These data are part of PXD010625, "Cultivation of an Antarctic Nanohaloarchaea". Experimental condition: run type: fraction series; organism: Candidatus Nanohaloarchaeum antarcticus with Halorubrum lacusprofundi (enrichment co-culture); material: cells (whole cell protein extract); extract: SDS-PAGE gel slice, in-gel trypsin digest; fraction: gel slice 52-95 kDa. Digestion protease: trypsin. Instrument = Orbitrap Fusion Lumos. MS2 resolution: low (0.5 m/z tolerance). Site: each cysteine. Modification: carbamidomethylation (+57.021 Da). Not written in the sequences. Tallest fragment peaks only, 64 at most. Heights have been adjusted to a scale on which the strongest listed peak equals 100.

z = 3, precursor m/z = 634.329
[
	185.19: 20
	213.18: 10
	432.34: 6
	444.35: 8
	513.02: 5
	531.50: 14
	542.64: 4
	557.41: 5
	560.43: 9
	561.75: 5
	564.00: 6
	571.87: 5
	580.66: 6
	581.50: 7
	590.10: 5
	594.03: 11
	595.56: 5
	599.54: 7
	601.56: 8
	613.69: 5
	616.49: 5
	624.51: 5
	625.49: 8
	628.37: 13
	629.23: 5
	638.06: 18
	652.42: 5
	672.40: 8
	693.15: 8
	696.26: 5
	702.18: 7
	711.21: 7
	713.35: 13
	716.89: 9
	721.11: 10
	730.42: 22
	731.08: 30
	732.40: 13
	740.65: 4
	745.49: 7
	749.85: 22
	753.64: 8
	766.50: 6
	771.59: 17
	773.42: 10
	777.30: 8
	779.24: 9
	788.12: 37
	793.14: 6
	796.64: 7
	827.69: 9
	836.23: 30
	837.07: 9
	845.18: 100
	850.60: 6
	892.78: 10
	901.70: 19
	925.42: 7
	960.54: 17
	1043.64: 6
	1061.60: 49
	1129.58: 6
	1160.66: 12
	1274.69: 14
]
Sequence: VLNDGQNVTLDGDKGTVR
Probability: 99%
Alternatives: none close
Modifications: none
Precursor neutral mass: 1899.965 Da
Stretches of unproven order: L10-D11, G12-D13, G15-R18
Peak assignments: 845.18 -> y16^2+; 1061.60 -> y10; 788.12 -> y15^2+; 730.42 -> y14^2+; 185.19 -> a2; 901.70 -> y17^2+; 638.06 -> y12^2+; 960.54 -> y9; 531.50 -> y10^2+; 1274.69 -> y12; 713.35 -> a7; 732.40 -> y7; 628.37 -> p-H2O^3+; 1160.66 -> y11; 213.18 -> b2; 560.43 -> y5; 601.56 -> y17^3+; 702.18 -> y13^2+; 1043.64 -> y10-H2O; 432.34 -> y4; 571.87 -> y11-H2O^2+